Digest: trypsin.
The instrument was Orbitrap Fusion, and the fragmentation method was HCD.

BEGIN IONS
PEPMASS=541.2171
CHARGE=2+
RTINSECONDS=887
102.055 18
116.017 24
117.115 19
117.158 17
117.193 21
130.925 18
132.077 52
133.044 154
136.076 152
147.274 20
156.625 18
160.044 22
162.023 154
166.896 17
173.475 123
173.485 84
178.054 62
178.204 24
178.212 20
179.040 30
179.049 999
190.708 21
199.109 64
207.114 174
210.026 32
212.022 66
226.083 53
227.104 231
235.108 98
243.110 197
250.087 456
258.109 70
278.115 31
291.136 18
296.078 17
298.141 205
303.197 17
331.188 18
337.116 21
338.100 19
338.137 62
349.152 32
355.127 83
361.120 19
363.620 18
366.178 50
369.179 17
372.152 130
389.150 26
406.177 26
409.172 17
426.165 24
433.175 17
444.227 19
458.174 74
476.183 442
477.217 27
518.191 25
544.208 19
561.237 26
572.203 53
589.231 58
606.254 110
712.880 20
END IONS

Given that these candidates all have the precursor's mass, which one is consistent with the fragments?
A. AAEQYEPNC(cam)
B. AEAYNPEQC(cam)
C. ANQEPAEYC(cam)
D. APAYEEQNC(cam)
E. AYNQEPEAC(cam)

E, AYNQEPEAC(cam). Matched b and y ions: 1 for A, 1 for B, 1 for C, 1 for D and 6 for E.

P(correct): 99%
Fragment assignments:
102.055 imm. E
133.044 imm. C(cam)
136.076 imm. Y
179.049 y1
199.109 int EP-CO
207.114 a2
227.104 int EP
235.108 b2
243.110 int NQ
250.087 y2
258.109 int QE
278.115 int YN
298.141 int PEA
349.152 b3
361.120 y3-H2O
372.152 int NQE
406.177 int YNQ
458.174 y4-H2O
476.183 y4
589.231 b5-NH3
606.254 b5